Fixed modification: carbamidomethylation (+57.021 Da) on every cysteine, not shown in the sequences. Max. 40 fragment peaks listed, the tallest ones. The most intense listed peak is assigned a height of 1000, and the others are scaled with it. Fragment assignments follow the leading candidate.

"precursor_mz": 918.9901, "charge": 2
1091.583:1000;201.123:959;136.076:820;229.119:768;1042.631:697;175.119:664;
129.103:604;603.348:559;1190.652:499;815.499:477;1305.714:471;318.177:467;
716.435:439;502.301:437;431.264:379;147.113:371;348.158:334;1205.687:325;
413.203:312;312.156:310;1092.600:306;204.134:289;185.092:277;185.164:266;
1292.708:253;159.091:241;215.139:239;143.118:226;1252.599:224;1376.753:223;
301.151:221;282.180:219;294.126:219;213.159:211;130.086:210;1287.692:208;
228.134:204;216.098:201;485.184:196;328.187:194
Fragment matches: 129.103 y1-H2O, 130.086 y1-NH3, 136.076 immonium Y, 147.113 y1, 185.164 IV-CO internal, 201.123 a2, 204.134 y2, 213.159 IV internal, 215.139 LT internal, 216.098 TN internal, 228.134 LN internal, 229.119 b2, 301.151 y3-NH3, 312.156 b3-H2O, 318.177 y3, 413.203 b4-H2O, 431.264 y4, 502.301 y5, 603.348 y6, 716.435 y7, 815.499 y8, 1042.631 y11, 1205.687 y12, 1292.708 y13
First choice: DLTTNSYGGIVLTALNGK
Probability: 99%
PTMs: none; Elemental formula: C80H133N21O28; Theoretical neutral mass: 1835.9629 Da; Cleavages seen: 12 of 17; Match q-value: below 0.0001; Source protein: Uncharacterized protein (PTTT1_LOCUS41998, A0A8J9SC95); Protein positions: 146-163; Organism: Phaeodactylum tricornutum; Neutral mass: 1835.966 Da; Stretches of unproven order: D1-L2, T3-N5, G8-I10

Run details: Taxon: Phaeodactylum tricornutum. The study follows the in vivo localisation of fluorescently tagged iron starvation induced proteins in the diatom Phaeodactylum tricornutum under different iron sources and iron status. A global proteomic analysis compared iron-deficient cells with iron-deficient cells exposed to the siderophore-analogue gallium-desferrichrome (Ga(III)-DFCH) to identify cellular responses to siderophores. The sample was digested using trypsin. The measurements were made on Q Exactive Plus.